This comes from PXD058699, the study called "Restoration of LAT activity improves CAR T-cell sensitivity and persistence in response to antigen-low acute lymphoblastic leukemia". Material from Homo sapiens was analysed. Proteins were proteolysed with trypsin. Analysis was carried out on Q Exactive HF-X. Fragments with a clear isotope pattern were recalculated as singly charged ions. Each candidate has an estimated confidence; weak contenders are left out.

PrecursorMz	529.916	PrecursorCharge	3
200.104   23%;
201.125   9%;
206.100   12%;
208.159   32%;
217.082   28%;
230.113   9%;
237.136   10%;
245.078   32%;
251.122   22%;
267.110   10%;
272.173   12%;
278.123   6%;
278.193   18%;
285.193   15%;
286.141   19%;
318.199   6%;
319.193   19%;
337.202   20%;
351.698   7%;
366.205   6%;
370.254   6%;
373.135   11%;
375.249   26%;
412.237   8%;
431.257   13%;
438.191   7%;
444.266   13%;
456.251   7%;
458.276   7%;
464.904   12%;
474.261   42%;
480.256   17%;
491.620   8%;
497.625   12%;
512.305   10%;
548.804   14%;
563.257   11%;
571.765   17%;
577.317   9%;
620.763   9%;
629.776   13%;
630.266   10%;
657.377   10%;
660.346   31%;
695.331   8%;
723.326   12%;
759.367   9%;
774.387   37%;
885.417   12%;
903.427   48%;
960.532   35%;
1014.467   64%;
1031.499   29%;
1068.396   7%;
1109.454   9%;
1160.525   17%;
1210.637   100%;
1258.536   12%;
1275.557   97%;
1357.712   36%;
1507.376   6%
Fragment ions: 200.104 is b3; 208.159 is y2; 217.082 is internal-DE-CO; 245.078 is internal-DE; 267.110 is internal-HE; 286.141 is internal-GID; 319.193 is y3-H2O; 337.202 is y3; 373.135 is internal-DEQ; 438.191 is internal-NWH; 456.251 is y4-H2O; 474.261 is y4; 571.765 is y9-H2O^2+; 629.776 is y10-NH3^2+; 660.346 is y5; 723.326 is y12^2+; 774.387 is y6; 885.417 is y7-H2O; 903.427 is y7; 1014.467 is y8-NH3; 1031.499 is y8; 1160.525 is y9; 1258.536 is y10-NH3; 1275.557 is y10
Rank 1: AAGIDEQENWHEGK[Label:2H(4)]
Match probability: 99%
Modifications: a SILAC label on K14
Elemental formula: C67H94[2H]4N20O25
Calculated monoisotopic mass: 1586.7263 Da
Bond coverage: 11 of 13
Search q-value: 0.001
Stretches of unproven order: G13-K14